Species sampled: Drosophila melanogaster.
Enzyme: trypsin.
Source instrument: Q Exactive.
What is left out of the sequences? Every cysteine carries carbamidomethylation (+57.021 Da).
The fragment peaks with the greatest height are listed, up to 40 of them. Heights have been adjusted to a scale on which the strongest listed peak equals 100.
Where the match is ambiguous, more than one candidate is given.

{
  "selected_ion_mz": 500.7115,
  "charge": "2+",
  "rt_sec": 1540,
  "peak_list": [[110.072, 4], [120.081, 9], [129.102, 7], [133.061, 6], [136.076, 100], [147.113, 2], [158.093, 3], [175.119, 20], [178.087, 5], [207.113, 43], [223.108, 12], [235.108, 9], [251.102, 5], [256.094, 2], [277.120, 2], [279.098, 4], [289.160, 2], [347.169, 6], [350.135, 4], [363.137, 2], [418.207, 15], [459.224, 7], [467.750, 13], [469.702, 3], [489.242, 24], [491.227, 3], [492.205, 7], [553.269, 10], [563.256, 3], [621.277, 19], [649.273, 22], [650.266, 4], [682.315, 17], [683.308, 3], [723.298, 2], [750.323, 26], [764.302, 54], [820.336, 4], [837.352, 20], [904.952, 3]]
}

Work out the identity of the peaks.
175.119 = y1 +R; 289.160 = y2 +N; 621.277 = y5 +SNM; 750.323 = y6 +E; 837.352 = y7 +S; 251.102 = b2 +YS; 158.093 = y1-NH3; 820.336 = y7-NH3; 223.108 = a2; 492.205 = prec-NH3(2+); 136.076 = imm Y

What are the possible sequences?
{"YSESNMNR": 0.99}

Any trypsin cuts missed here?
None were missed.

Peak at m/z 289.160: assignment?
mz=289.160; ion=y2; description=the last 2 residues (NR), charge 1+